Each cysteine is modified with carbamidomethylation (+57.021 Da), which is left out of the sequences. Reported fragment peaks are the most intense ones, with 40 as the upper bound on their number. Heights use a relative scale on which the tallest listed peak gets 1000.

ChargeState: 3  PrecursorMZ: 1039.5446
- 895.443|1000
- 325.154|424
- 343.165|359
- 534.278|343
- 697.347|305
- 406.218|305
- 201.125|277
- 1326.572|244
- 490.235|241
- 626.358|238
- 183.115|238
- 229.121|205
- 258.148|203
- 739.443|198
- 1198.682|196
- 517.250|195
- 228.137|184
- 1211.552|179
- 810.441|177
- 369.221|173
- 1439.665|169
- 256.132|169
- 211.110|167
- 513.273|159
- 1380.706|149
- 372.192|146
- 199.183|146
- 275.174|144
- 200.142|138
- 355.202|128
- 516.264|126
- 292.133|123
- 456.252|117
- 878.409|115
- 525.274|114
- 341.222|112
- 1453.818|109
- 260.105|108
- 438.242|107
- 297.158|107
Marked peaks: no assignments
Leading candidate: unassigned
Observed mass: 3115.612 Da

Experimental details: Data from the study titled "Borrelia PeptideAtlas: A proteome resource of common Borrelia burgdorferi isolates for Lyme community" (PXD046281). Sample organism: Borreliella burgdorferi. Sample conditions: strain: B31; time: stationary phase; method: Q Exactive.